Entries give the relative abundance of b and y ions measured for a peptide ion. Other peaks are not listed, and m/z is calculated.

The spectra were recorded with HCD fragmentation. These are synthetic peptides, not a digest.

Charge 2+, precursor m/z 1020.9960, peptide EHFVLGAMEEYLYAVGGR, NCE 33
```
Mz = 175.119 intensity = 4.0 ann = y1
Mz = 232.140 intensity = 2.0 ann = y2
Mz = 267.109 intensity = 77.0 ann = b2
Mz = 289.162 intensity = 15.0 ann = y3
Mz = 388.230 intensity = 6.0 ann = y4
Mz = 414.177 intensity = 100.0 ann = b3
Mz = 459.267 intensity = 10.0 ann = y5
Mz = 513.246 intensity = 35.0 ann = b4
Mz = 622.331 intensity = 9.0 ann = y6
Mz = 626.330 intensity = 14.0 ann = b5
Mz = 683.351 intensity = 6.0 ann = b6
Mz = 735.415 intensity = 5.0 ann = y7
Mz = 754.388 intensity = 8.0 ann = b7
Mz = 885.429 intensity = 2.0 ann = b8
Mz = 898.478 intensity = 9.0 ann = y8
Mz = 956.475 intensity = 2.0 ann = y17++
Mz = 1014.471 intensity = 2.0 ann = b9
Mz = 1027.521 intensity = 9.0 ann = y9
Mz = 1143.514 intensity = 2.0 ann = b10
Mz = 1156.563 intensity = 14.0 ann = y10
Mz = 1287.604 intensity = 17.0 ann = y11
Mz = 1306.577 intensity = 3.0 ann = b11
Mz = 1358.641 intensity = 15.0 ann = y12
Mz = 1415.662 intensity = 59.0 ann = y13
Mz = 1528.746 intensity = 40.0 ann = y14
Mz = 1627.815 intensity = 20.0 ann = y15
Mz = 1774.883 intensity = 16.0 ann = y16
```

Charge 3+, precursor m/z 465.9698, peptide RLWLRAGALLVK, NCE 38
```
Mz = 147.113 intensity = 55.2 ann = y1
Mz = 246.181 intensity = 10.4 ann = y2
Mz = 363.232 intensity = 4.5 ann = b5++
Mz = 398.751 intensity = 1.5 ann = b6++
Mz = 427.261 intensity = 6.0 ann = b7++
Mz = 456.272 intensity = 4.5 ann = b3
Mz = 462.780 intensity = 52.2 ann = b8++
Mz = 519.322 intensity = 100.0 ann = b9++
Mz = 569.356 intensity = 3.0 ann = b4
Mz = 575.864 intensity = 38.8 ann = b10++
Mz = 625.398 intensity = 3.0 ann = b11++
Mz = 924.553 intensity = 4.5 ann = b8
Mz = 1037.637 intensity = 9.0 ann = b9
Mz = 1150.721 intensity = 1.5 ann = b10
```

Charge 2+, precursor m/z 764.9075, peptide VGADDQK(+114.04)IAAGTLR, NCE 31
```
Mz = 157.097 intensity = 8.0 ann = b2
Mz = 175.119 intensity = 11.0 ann = y1
Mz = 228.134 intensity = 5.0 ann = b3
Mz = 288.203 intensity = 5.0 ann = y2
Mz = 343.161 intensity = 10.0 ann = b4
Mz = 389.251 intensity = 5.0 ann = y3
Mz = 446.272 intensity = 36.0 ann = y4
Mz = 458.188 intensity = 10.0 ann = b5
Mz = 472.288 intensity = 2.0 ann = y8++
Mz = 517.309 intensity = 43.0 ann = y5
Mz = 536.317 intensity = 4.0 ann = y9++
Mz = 586.247 intensity = 6.0 ann = b6
Mz = 588.346 intensity = 100.0 ann = y6
Mz = 593.831 intensity = 6.0 ann = y10++
Mz = 651.344 intensity = 8.0 ann = y11++
Mz = 677.852 intensity = 3.0 ann = b13++
Mz = 686.863 intensity = 9.0 ann = y12++
Mz = 701.430 intensity = 83.0 ann = y7
Mz = 715.373 intensity = 18.0 ann = y13++
Mz = 828.385 intensity = 15.0 ann = b7
Mz = 941.469 intensity = 11.0 ann = b8
Mz = 943.568 intensity = 40.0 ann = y8
Mz = 1012.506 intensity = 6.0 ann = b9
Mz = 1071.627 intensity = 18.0 ann = y9
Mz = 1083.543 intensity = 5.0 ann = b10
Mz = 1140.564 intensity = 1.0 ann = b11
Mz = 1186.654 intensity = 14.0 ann = y10
Mz = 1301.681 intensity = 5.0 ann = y11
Mz = 1429.739 intensity = 2.0 ann = y13
```